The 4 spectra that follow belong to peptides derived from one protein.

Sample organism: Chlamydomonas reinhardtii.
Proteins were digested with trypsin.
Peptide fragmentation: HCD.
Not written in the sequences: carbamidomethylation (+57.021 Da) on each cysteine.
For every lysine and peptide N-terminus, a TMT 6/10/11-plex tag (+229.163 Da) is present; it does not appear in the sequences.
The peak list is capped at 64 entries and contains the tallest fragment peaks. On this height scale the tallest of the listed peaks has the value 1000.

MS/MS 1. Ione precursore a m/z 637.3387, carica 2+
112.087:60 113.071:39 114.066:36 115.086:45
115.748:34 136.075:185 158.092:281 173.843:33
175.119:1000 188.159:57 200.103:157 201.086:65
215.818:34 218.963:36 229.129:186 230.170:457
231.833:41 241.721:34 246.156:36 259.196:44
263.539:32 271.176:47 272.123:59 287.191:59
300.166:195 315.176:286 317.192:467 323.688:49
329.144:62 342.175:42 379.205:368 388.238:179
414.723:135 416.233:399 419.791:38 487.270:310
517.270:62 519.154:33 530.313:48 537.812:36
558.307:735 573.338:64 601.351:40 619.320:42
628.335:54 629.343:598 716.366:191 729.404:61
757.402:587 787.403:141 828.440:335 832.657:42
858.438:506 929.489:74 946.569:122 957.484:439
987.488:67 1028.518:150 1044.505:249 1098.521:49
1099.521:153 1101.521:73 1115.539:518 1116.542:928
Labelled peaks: y1 at 175.119; y2 at 246.156; y3 at 317.192; y5 at 517.270; y7 at 716.366; y8 at 787.403; y9 at 858.438; y10 at 987.488; b1 at 287.191; b2 at 416.233; b3 at 487.270; b4 at 558.307; b5 at 629.343; b6 at 757.402; b7 at 828.440; b8 at 957.484; b9 at 1028.518; y1-NH3 at 158.092; y2-NH3 at 229.129; y3-NH3 at 300.166; a1 at 259.196; a2 at 388.238; a4 at 530.313; a5 at 601.351; a6 at 729.404; a8 at 929.489; p-H2O++ at 628.335; internal AQ at 200.103; internal EA at 201.086; internal EAA at 272.123; internal QAE at 329.144; internal AAAQ at 342.175; immonium R-NH3 at 112.087; whole tag at 230.170
Top hit: GEAAAQAEAAR (confident, 99%)

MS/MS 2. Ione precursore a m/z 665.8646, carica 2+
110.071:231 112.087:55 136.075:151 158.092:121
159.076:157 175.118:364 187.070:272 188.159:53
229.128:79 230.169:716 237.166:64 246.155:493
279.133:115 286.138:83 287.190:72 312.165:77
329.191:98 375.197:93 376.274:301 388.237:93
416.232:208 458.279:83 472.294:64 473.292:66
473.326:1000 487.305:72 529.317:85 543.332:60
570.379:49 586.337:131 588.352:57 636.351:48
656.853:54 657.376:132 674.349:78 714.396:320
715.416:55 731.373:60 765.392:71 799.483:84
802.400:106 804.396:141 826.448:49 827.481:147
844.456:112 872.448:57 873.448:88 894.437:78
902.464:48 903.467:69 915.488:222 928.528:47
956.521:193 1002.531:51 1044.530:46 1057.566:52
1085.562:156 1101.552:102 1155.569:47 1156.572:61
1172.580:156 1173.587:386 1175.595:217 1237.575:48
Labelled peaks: y1 at 175.118; y2 at 246.155; y3 at 375.197; y6 at 674.349; y8 at 802.400; y9 at 915.488; y10 at 1044.530; b1 at 287.190; b2 at 416.232; b3 at 529.317; b4 at 586.337; b5 at 657.376; b6 at 714.396; b7 at 827.481; b8 at 956.521; b9 at 1085.562; y1-NH3 at 158.092; y2-NH3 at 229.128; a2 at 388.237; a7 at 799.483; a8 at 928.528; a9 at 1057.566; p-H2O++ at 656.853; immonium R-NH3 at 112.087; whole tag at 230.169
Top hit: GELGAGLEEAR (confident, 99%)

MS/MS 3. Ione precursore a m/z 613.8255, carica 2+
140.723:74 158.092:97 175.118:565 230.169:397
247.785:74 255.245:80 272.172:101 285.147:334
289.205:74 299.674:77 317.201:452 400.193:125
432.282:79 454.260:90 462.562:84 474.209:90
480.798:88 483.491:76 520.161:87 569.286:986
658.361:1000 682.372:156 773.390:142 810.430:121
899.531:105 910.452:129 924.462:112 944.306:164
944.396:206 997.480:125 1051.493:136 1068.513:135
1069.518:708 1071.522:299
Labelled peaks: y1 at 175.118; y5 at 658.361; y6 at 773.390; y7 at 910.452; b1 at 317.201; b2 at 454.260; b3 at 569.286; b4 at 682.372; b5 at 810.430; b6 at 924.462; y1-NH3 at 158.092; y3-NH3 at 400.193; a1 at 289.205; whole tag at 230.169
Top hit: SHDIQNQR (confident, 99%)

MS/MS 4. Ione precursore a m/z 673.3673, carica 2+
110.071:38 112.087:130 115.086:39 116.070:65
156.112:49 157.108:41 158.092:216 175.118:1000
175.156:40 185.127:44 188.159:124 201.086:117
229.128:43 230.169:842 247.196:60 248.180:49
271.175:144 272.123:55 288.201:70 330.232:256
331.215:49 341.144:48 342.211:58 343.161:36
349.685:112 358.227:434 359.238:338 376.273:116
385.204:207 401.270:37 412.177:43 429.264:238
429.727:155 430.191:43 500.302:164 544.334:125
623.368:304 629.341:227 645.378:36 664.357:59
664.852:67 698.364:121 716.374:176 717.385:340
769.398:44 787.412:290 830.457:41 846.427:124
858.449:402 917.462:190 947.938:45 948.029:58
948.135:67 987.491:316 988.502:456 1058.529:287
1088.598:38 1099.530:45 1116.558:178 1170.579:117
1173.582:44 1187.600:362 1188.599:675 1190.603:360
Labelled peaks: y1 at 175.118; y2 at 288.201; y3 at 359.238; y7 at 717.385; y8 at 846.427; y9 at 917.462; y10 at 988.502; b1 at 358.227; b2 at 429.264; b3 at 500.302; b4 at 629.341; b5 at 716.374; b6 at 787.412; b7 at 858.449; b8 at 987.491; b9 at 1058.529; y1-H2O at 157.108; y1-NH3 at 158.092; y2-NH3 at 271.175; y3-NH3 at 342.211; b5-H2O at 698.364; b6-H2O at 769.398; a1 at 330.232; a2 at 401.270; a7 at 830.457; p-H2O++ at 664.357; p-NH3++ at 664.852; internal AL at 185.127; internal AE at 201.086; internal AAE at 272.123; internal AAEA at 343.161; internal AEAL at 385.204; immonium R-NH3 at 112.087; whole tag at 230.169
Top hit: QAAESAAEALR (confident, 99%)

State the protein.
Uncharacterized protein (CHLRE_18g749797v5, A0A2K3CNK3).